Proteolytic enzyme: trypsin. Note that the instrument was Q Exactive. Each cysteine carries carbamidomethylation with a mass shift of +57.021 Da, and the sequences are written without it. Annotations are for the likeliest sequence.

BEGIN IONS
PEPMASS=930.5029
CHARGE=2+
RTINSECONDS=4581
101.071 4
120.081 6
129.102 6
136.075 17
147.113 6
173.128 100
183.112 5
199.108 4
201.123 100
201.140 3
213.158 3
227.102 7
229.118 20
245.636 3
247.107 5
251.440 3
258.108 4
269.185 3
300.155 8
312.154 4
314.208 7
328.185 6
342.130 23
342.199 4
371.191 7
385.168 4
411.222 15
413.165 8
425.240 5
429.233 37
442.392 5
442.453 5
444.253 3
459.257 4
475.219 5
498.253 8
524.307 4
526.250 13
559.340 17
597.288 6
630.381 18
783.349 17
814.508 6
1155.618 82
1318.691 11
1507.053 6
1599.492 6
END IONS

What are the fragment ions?
y1 +K (147.113); y5 (559.340); y6 +A (630.381); y8 +AL (814.508); y11 +PED (1155.618); y12 +Y (1318.691); b2 +TV (201.123); b3 +L (314.208); b4 +D (429.233); y1-H2O (129.102); b2-H2O (183.112); b4-H2O (411.222); b5-H2O (524.307); a2 (173.128); int PE-CO (199.108); int VL (213.158); int PE (227.102); int LD (229.118); int AGE (258.108); int DAL (300.155); int VLD (328.185); int PED (342.130); int LDI (342.199); int DALA (371.191); int PEDA (413.165); int PEDAL (526.250); int PEDALA (597.288); Imm-Y (136.075)

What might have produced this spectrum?
TVLDIYPEDALAGEILK (0.99)